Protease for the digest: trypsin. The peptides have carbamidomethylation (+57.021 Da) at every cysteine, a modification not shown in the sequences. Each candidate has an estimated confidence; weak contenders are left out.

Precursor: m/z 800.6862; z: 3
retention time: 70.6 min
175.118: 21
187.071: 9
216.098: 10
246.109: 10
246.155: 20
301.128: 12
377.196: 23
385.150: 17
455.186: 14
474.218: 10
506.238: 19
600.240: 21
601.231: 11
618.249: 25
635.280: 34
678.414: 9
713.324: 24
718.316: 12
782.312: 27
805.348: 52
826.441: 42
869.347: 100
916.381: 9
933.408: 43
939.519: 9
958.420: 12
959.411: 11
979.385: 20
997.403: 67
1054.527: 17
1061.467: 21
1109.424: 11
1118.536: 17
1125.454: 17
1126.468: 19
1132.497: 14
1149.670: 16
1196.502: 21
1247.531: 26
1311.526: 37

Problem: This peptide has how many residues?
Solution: Residues: 21.

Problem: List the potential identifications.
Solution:
1. DTWNTISSAIDAQQSM(+15.99)EEMAR, 0.99

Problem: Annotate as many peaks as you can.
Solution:
mz,ion
175.118,y1
187.071,internal DA
216.098,internal NT
246.109,internal SSA
246.155,y2
301.128,internal WN
377.196,y3
385.150,b3-H2O
506.238,y4
600.240,b5-H2O
618.249,b5
635.280,y5
713.324,b6-H2O
718.316,y6-CH4SO
782.312,y6
805.348,y7-CH4SO
869.347,y7
933.408,y8-CH4SO
958.420,b9-H2O
959.411,b9-NH3
979.385,y8-H2O
997.403,y8
1061.467,y9-CH4SO
1125.454,y9
1132.497,y10-CH4SO
1196.502,y10
1247.531,y11-CH4SO
1311.526,y11